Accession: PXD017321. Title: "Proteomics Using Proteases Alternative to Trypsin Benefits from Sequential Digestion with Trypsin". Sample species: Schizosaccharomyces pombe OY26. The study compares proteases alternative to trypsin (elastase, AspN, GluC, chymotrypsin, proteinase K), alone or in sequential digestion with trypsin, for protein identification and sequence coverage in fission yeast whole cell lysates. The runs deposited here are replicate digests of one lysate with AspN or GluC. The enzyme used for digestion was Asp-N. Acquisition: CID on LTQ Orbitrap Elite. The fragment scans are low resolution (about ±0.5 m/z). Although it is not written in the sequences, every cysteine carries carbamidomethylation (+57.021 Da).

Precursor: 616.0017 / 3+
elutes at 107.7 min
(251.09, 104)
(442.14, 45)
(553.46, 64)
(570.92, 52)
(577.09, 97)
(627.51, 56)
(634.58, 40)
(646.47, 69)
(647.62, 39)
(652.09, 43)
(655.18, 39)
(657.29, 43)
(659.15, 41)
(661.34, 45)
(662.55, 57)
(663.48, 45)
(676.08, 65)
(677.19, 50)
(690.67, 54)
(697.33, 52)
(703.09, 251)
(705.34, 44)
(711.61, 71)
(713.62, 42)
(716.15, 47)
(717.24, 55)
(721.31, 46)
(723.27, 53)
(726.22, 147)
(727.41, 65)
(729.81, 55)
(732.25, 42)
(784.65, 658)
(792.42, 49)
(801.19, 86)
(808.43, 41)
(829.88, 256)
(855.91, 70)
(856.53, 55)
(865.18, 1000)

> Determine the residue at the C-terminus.
Valine, written V.

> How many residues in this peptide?
Its length is 16 residues.

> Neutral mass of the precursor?
Take the m/z, subtract 1.00728, multiply what remains by 3, and you get 1844.983 Da.

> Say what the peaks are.
251.09 [a2]; 442.14 [b3]; 577.09 [b15^3]; 646.47 [y12^2]; 703.09 [y13^2]; 784.65 [y14^2]; 801.19 [b13^2]; 808.43 [b6]; 829.88 [b14^2]; 865.18 [b15^2]

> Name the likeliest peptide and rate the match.
DYYIRPIKTVFGFGAV
Assignment confidence: 99%

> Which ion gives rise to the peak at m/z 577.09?
The peak at m/z 577.09 comes from b15^3, that is, the first 15 residues (DYYIRPIKTVFGFGA), charge 3+.

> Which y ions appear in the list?
y12, y13 and y14.

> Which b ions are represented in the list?
b3, b6, b13, b14 and b15.